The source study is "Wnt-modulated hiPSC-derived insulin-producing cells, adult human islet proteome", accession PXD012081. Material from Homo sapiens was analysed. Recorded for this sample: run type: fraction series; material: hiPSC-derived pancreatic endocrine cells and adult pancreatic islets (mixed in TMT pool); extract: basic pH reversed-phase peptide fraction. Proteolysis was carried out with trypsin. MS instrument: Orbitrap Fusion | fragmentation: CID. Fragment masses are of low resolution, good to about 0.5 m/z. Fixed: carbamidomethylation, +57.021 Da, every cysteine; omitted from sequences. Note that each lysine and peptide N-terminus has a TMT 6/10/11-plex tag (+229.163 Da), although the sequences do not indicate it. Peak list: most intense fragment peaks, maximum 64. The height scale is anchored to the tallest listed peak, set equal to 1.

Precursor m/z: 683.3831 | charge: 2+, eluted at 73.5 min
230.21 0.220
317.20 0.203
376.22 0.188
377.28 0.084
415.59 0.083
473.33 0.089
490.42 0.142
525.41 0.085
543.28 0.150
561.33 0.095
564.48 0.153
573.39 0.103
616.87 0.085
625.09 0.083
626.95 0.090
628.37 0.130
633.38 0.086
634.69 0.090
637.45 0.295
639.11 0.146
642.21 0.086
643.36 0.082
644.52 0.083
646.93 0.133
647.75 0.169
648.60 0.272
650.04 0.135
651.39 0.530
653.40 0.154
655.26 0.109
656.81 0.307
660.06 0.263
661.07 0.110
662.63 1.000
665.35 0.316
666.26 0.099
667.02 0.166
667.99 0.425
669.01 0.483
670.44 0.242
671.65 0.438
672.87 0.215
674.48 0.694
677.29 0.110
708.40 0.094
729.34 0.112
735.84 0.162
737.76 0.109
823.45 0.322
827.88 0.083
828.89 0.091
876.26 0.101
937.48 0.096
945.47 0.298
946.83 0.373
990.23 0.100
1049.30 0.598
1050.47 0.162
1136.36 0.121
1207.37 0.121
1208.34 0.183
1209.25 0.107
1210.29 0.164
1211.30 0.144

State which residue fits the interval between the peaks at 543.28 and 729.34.
Taking the difference yields 186.06, in agreement with tryptophan (W), residue mass 186.08.

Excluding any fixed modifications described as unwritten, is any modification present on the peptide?
No, none to report.

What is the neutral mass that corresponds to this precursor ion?
That works out to 1364.752 Da: (m/z − 1.00728) × 2.

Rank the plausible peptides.
SPEWFNK
Reliability: 0.95

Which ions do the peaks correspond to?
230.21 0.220 [unassigned]
317.20 0.203 [b1]
376.22 0.188 [y1]
377.28 0.084 [unassigned]
415.59 0.083 [unassigned]
473.33 0.089 [y2-NH3]
490.42 0.142 [y2]
525.41 0.085 [y6 2+ or b3-H2O]
543.28 0.150 [b3]
561.33 0.095 [unassigned]
564.48 0.153 [unassigned]
573.39 0.103 [unassigned]
616.87 0.085 [unassigned]
625.09 0.083 [unassigned]
626.95 0.090 [unassigned]
628.37 0.130 [unassigned]
633.38 0.086 [unassigned]
634.69 0.090 [unassigned]
637.45 0.295 [y3]
639.11 0.146 [unassigned]
642.21 0.086 [unassigned]
643.36 0.082 [unassigned]
644.52 0.083 [unassigned]
646.93 0.133 [unassigned]
647.75 0.169 [unassigned]
648.60 0.272 [unassigned]
650.04 0.135 [unassigned]
651.39 0.530 [unassigned]
653.40 0.154 [unassigned]
655.26 0.109 [unassigned]
656.81 0.307 [unassigned]
660.06 0.263 [unassigned]
661.07 0.110 [unassigned]
662.63 1.000 [unassigned]
665.35 0.316 [unassigned]
666.26 0.099 [unassigned]
667.02 0.166 [unassigned]
667.99 0.425 [unassigned]
669.01 0.483 [unassigned]
670.44 0.242 [unassigned]
671.65 0.438 [unassigned]
672.87 0.215 [unassigned]
674.48 0.694 [p-H2O 2+]
677.29 0.110 [unassigned]
708.40 0.094 [unassigned]
729.34 0.112 [b4]
735.84 0.162 [unassigned]
737.76 0.109 [unassigned]
823.45 0.322 [y4]
827.88 0.083 [unassigned]
828.89 0.091 [unassigned]
876.26 0.101 [unassigned]
937.48 0.096 [unassigned]
945.47 0.298 [unassigned]
946.83 0.373 [unassigned]
990.23 0.100 [unassigned]
1049.30 0.598 [unassigned]
1050.47 0.162 [unassigned]
1136.36 0.121 [unassigned]
1207.37 0.121 [unassigned]
1208.34 0.183 [unassigned]
1209.25 0.107 [unassigned]
1210.29 0.164 [unassigned]
1211.30 0.144 [unassigned]

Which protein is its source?
Transmembrane protein 242 (TMEM242, Q9NWH2), residues 57 to 63.

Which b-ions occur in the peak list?
b1, b3 and b4.

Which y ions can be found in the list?
y1, y2, y3 and y4.

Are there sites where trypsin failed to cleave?
No site was missed.